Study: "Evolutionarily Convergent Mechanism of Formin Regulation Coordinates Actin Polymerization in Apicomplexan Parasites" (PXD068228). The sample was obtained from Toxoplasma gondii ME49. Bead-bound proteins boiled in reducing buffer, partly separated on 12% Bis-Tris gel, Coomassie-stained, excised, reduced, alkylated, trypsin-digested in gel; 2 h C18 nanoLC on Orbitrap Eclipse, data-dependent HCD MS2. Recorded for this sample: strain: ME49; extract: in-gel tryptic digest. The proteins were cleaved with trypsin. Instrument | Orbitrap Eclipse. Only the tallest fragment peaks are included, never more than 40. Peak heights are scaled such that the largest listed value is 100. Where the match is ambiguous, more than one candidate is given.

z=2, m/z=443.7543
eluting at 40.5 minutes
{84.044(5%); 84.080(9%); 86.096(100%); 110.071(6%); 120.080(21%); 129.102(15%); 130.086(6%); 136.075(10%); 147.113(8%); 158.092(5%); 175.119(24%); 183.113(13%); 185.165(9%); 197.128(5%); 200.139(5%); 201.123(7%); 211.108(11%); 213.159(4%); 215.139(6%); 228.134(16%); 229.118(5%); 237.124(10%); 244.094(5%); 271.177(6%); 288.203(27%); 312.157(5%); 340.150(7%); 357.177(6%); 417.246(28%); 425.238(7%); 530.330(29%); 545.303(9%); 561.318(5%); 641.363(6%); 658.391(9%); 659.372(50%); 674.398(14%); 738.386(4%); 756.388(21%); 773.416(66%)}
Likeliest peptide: LNELELR
Probability correct: 0.98
Chemical formula: C38H67N11O13; Calculated mass: 885.4920 Da; Precursor mass error: +2.3 ppm; Matched intensity: 69%; Protein match: RNA-binding protein (TGME49_263595, S8GMK3); Location: 88-94; Organism: Toxoplasma gondii; Observed mass: 885.494 Da
Peak identities:
{84.044(5%) imm E-H2O; 84.080(9%) unassigned; 86.096(100%) imm L/I; 110.071(6%) unassigned; 120.080(21%) unassigned; 129.102(15%) unassigned; 130.086(6%) unassigned; 136.075(10%) unassigned; 147.113(8%) unassigned; 158.092(5%) y1-NH3; 175.119(24%) y1; 183.113(13%) unassigned; 185.165(9%) unassigned; 197.128(5%) unassigned; 200.139(5%) a2; 201.123(7%) unassigned; 211.108(11%) b2-NH3; 213.159(4%) unassigned; 215.139(6%) unassigned; 228.134(16%) b2; 229.118(5%) unassigned; 237.124(10%) unassigned; 244.094(5%) NE internal; 271.177(6%) y2-NH3; 288.203(27%) y2; 312.157(5%) unassigned; 340.150(7%) b3-NH3; 357.177(6%) b3; 417.246(28%) y3; 425.238(7%) unassigned; 530.330(29%) y4; 545.303(9%) unassigned; 561.318(5%) unassigned; 641.363(6%) y5-H2O; 658.391(9%) unassigned; 659.372(50%) y5; 674.398(14%) unassigned; 738.386(4%) unassigned; 756.388(21%) y6-NH3; 773.416(66%) y6}